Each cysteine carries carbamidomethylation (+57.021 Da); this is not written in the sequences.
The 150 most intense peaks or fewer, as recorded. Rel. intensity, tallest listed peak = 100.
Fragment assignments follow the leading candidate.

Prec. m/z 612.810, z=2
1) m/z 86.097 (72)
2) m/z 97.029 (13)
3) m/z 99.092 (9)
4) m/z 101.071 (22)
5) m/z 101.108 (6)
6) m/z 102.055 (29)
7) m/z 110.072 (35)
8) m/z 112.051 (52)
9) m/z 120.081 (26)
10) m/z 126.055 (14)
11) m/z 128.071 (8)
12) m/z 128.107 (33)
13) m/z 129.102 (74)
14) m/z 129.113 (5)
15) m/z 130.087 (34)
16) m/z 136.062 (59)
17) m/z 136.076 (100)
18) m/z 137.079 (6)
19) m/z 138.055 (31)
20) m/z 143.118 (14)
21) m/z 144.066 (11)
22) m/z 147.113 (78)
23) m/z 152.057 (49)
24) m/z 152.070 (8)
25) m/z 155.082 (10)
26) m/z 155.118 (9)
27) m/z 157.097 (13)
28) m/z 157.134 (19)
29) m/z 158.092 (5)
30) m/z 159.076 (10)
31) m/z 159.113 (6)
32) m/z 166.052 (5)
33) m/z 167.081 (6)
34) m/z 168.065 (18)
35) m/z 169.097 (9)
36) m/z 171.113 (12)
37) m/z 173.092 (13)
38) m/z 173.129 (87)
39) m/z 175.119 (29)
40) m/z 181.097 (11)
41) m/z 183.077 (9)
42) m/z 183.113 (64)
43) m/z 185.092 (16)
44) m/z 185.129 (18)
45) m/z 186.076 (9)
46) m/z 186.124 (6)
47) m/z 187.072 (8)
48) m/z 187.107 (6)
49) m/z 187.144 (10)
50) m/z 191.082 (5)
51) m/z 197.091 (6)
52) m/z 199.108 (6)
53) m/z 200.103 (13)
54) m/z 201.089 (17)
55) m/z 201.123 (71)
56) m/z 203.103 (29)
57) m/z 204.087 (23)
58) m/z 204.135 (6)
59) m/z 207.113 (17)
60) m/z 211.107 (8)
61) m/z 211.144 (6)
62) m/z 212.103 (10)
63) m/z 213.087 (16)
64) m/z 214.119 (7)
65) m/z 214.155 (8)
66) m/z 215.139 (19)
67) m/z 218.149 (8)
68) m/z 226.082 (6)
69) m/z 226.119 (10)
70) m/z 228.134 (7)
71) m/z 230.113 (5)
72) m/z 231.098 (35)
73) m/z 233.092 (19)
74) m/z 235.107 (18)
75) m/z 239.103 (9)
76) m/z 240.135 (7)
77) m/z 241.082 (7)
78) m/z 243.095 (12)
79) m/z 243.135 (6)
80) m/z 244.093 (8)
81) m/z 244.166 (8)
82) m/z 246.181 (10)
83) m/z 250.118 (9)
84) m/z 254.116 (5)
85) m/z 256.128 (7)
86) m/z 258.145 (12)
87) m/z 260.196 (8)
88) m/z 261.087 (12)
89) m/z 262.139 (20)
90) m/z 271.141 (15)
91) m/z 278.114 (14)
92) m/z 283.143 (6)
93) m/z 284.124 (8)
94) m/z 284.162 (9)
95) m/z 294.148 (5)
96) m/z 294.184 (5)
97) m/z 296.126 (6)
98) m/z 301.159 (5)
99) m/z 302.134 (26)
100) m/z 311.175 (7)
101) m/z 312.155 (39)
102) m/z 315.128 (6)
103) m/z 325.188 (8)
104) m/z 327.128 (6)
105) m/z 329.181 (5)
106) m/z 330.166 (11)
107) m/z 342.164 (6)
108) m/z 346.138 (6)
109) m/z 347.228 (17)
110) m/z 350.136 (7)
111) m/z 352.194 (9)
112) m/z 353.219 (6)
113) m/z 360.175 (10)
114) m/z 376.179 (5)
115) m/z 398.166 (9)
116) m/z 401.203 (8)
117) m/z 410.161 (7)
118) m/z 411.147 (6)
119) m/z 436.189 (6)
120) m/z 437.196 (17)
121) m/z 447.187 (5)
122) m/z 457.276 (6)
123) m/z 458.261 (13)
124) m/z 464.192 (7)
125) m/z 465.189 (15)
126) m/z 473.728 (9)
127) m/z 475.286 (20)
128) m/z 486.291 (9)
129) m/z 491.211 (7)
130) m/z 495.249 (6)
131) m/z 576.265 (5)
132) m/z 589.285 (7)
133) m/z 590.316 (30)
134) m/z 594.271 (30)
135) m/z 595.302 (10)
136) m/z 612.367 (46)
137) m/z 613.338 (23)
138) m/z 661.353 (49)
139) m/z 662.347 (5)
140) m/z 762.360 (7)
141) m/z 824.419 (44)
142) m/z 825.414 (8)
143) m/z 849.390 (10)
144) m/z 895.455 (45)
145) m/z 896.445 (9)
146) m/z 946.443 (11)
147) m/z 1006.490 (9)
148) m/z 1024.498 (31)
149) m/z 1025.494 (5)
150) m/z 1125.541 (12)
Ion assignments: 101.07 [Q immonium] | 101.11 [K immonium] | 102.06 [E immonium] | 129.10 [y1-H2O] | 130.09 [y1-NH3] | 136.08 [Y immonium] | 137.08 [Y immonium iso1] | 147.11 [y1] | 173.13 [a2] | 183.11 [b2-H2O] | 201.12 [b2] | 246.18 [y2] | 284.12 [int TEA-H2O] | 302.13 [int TEA] | 312.16 [b3-H2O] | 315.13 [int ADQ] | 329.18 [int QTV] | 330.17 [b3] | 347.23 [y3] | 350.14 [int YAD] | 401.20 [b4] | 457.28 [y4-H2O] | 458.26 [y4-NH3] | 475.29 [y4] | 590.32 [y5] | 661.35 [y6] | 824.42 [y7] | 895.46 [y8] | 1006.49 [y9-H2O] | 1024.50 [y9] | 1025.49 [y9 iso1] | 1125.54 [y10]
Peptide: VTEAYADQTVK, 99%
Chemical formula: C53H85N13O20; Monoisotopic mass: 1223.6034 Da; Matched intensity: 39%; Bonds covered: 10 of 10; Protein's organism: Caenorhabditis elegans; Stretches of unproven order: none

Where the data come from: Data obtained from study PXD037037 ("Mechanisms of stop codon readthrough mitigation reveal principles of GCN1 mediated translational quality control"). Species listed for the study: Caenorhabditis elegans and Homo sapiens. Protease used: trypsin. Acquired on Q Exactive HF with HCD.